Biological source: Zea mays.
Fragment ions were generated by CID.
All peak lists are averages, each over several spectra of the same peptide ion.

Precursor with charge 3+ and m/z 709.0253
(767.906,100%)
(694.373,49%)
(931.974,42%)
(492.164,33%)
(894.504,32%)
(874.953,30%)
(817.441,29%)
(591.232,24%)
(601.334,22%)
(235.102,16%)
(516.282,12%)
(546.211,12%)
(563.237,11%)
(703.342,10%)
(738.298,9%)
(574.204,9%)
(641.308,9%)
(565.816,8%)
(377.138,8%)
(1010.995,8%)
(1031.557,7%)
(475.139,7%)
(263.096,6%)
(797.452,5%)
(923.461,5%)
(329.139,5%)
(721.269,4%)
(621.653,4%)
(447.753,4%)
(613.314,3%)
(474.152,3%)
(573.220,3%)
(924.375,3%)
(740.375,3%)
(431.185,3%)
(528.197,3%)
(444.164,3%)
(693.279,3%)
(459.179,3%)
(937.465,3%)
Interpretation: DFNDVFWAVHPGGPAILNR
Posterior probability: 99%
Modified residues: none; Chemical formula: C99H141N27O26; Intensity explained: 91%; Cleavages seen: 10 of 18
Peak identities: 767.906 y14(2+), 694.373 y13(2+), 931.974 y17(2+), 492.164 b4, 894.504 y9, 874.953 y16(2+), 817.441 y15(2+), 591.232 b5, 601.334 y12(2+), 235.102 a2, 516.282 y10(2+), 563.237 a5, 703.342 precursor-NH3(3+), 738.298 b6, 574.204 b5-NH3, 565.816 y11(2+), 377.138 b3, 1031.557 y10, 475.139 b4-NH3, 263.096 b2, 797.452 y8, 923.461 y17-NH3(2+), 329.139 internal NDV, 721.269 b6-NH3, 621.653 y17(3+), 447.753 y9(2+), 474.152 b4-H2O, 573.220 b5-H2O, 924.375 b7